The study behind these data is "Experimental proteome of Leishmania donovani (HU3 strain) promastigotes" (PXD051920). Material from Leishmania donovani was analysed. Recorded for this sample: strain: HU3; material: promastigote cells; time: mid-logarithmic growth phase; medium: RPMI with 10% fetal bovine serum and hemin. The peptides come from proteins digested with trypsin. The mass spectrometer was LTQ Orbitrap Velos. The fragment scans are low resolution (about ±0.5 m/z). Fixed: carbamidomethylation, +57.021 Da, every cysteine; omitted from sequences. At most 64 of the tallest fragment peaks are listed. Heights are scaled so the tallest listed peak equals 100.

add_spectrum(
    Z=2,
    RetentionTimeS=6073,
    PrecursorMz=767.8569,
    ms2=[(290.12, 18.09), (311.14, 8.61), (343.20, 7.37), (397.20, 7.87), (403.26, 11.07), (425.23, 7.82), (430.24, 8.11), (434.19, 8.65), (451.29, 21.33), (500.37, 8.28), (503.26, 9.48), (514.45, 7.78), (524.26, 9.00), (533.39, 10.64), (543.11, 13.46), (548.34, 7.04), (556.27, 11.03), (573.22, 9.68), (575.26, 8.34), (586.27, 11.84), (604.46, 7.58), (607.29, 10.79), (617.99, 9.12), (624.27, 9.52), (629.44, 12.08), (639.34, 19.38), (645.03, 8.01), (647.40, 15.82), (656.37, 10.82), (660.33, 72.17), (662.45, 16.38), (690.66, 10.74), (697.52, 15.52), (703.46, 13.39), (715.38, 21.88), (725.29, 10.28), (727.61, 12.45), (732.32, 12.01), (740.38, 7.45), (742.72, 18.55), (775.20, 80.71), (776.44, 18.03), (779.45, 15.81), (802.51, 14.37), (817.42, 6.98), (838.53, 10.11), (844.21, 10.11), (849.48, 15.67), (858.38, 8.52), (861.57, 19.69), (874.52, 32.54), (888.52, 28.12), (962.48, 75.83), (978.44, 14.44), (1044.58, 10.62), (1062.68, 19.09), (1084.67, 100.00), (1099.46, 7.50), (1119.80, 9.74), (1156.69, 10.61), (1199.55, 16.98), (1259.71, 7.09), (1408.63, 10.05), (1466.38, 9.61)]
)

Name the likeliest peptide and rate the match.
1. DGYDPVIDPEDTAK: very high, 99%

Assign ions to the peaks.
y4 = 434.19 | b4 = 451.29 | y10 2+ = 543.11 | b5 = 548.34 | b6-H2O = 629.44 | b6 = 647.40 | y6 = 660.33 | y7 = 775.20 | y8 = 888.52 | y10 = 1084.67 | y11 = 1199.55

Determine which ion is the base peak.
The peak at m/z 1084.67 is assigned to y10, which represents the last 10 residues (PVIDPEDTAK), charge 1+.

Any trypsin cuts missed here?
None.

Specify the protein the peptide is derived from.
Protein kinase domain family protein (CGC20_17245, A0A504XMF5), residues 1129 to 1142 (not unique: other genes encoding it, 4).